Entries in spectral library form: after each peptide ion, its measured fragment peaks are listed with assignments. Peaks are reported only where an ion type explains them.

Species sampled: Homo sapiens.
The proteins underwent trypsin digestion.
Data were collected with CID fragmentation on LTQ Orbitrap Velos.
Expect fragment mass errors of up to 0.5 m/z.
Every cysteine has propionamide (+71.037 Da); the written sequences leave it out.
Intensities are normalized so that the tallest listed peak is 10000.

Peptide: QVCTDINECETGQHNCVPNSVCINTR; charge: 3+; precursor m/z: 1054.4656
[538.0] 1259 [y9²⁺]; [601.3] 920 [b5-NH3]; [677.4] 797 [y5]; [714.4] 852 [b6-NH3]; [828.4] 482 [b7-NH3];
[892.5] 842 [y15²⁺]; [943.1] 1782 [y16²⁺]; [957.5] 1353 [b8-NH3]; [979.1] 1803 [y24³⁺]; [986.0] 1293 [b16-H2O²⁺];
[1007.7] 766 [y17²⁺]; [1035.6] 3462 [b17-H2O²⁺]; [1074.5] 10000 [y9]; [1075.4] 504 [y9 M+1]; [1094.5] 1982 [y18²⁺];
[1159.1] 1758 [y19²⁺]; [1173.6] 2559 [y10]; [1207.4] 987 [y20-H2O²⁺ or y20-NH3²⁺]; [1216.1] 5234 [y20²⁺]; [1259.5] 556 [b10-H2O];
[1272.5] 1895 [y21²⁺]; [1361.7] 710 [b11-NH3]; [1380.6] 2054 [y23²⁺]; [1458.8] 660 [y24-H2O²⁺]; [1461.7] 577 [y12];
[1467.7] 3994 [y24²⁺]; [1783.7] 454 [y15]
Match probability: 0.99